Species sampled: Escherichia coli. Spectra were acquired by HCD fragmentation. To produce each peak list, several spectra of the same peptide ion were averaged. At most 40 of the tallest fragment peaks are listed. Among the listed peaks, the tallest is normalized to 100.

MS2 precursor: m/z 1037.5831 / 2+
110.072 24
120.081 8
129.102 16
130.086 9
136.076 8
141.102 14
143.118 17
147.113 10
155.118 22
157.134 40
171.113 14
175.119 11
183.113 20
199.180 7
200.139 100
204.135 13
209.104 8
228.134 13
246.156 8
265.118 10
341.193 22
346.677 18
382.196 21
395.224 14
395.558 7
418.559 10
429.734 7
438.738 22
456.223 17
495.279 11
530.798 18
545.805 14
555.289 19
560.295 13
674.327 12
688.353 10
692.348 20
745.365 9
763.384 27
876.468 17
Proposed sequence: M[Oxidation]IEKLRNIAIIAHVDHGK
Conf.: firm
Bonds covered: 10 of 17
Protein match: Large ribosomal subunit assembly factor BipA (bipA, P0DTT0)
Location: 1-18
Order not shown by the fragments: M1-I8
Labelled peaks:
y(1)	147.113
y(2)	204.135
y(3)	341.193
y(4)	456.223
y(5)	555.289
y(6)	692.348
y(7)	763.384
y(8)	876.468
y(9)(2+)	495.279
y(10)(2+)	530.798
y(1)-H2O	129.102
y(1)-NH3	130.086
imm. H	110.072